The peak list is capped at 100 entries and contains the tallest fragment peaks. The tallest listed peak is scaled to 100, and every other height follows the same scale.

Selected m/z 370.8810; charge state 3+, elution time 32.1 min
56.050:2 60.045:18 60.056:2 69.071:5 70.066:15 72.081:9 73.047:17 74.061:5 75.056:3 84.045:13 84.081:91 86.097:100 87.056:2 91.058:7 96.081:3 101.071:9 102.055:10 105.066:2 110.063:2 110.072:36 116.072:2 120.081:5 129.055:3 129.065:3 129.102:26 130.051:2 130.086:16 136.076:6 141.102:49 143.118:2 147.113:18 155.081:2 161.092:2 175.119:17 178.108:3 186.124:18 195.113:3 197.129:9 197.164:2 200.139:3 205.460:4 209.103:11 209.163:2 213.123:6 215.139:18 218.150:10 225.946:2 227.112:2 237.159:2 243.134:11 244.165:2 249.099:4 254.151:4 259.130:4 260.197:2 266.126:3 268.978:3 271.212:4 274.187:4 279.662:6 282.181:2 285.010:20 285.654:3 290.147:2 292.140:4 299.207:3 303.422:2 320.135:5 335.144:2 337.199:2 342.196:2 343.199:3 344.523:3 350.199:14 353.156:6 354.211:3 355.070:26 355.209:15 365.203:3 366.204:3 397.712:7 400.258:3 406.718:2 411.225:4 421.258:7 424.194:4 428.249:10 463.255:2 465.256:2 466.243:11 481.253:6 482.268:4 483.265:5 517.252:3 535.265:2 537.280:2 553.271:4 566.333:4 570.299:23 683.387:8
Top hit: [Carbamidomethyl]-KIEISQHAK
Match confidence: more likely than not, 70%
Alternative assignments: K[Carbamidomethyl]IEISQHAK (less likely, 20%)
From protein: Large ribosomal subunit protein eL43 (RPL37A, P61513) | Neutral mass: 1109.621 Da
Matched peaks for the first candidate:
| m/z | ion |
|---|---|
| 60.045 | immonium S |
| 74.061 | y1++ |
| 84.045 | immonium E-H2O |
| 84.081 | immonium K-NH3 |
| 86.097 | immonium L/I |
| 101.071 | immonium Q |
| 102.055 | immonium E |
| 110.072 | immonium H |
| 129.102 | y1-H2O |
| 130.086 | y1-NH3 |
| 141.102 | b2-H2O++ |
| 147.113 | y1 |
| 178.108 | y3++ |
| 186.124 | b1 |
| 200.139 | y2-H2O |
| 209.103 | int(HA) |
| 215.139 | int(IE-CO) |
| 218.150 | y2 |
| 243.134 | int(IE) |
| 266.126 | int(QH) |
| 271.212 | a2 |
| 282.181 | b2-NH3 |
| 285.654 | y5++ |
| 299.207 | b2 |
| 335.144 | int(SQH-H2O) |
| 337.199 | y3-H2O |
| 342.196 | y6++ |
| 353.156 | int(SQH) |
| 355.209 | y3 |
| 365.203 | precursor-NH3+++ |
| 397.712 | y7-H2O++ |
| 400.258 | a3 |
| 406.718 | y7++ |
| 411.225 | b3-NH3 |
| 424.194 | int(SQHA) |
| 428.249 | b3 |
| 463.255 | y8++ |
| 465.256 | y4-H2O |
| 466.243 | y4-NH3 |
| 483.265 | y4 |
| 553.271 | y5-NH3 |
| 570.299 | y5 |
| 683.387 | y6 |

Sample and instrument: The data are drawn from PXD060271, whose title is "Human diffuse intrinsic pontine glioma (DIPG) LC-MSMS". The analysed material came from Homo sapiens. The sample: material: cells; extract: anti-Flag immunoprecipitation. Proteins were digested with trypsin. Mass spectrometer: Q Exactive HF. Fragmentation method: HCD.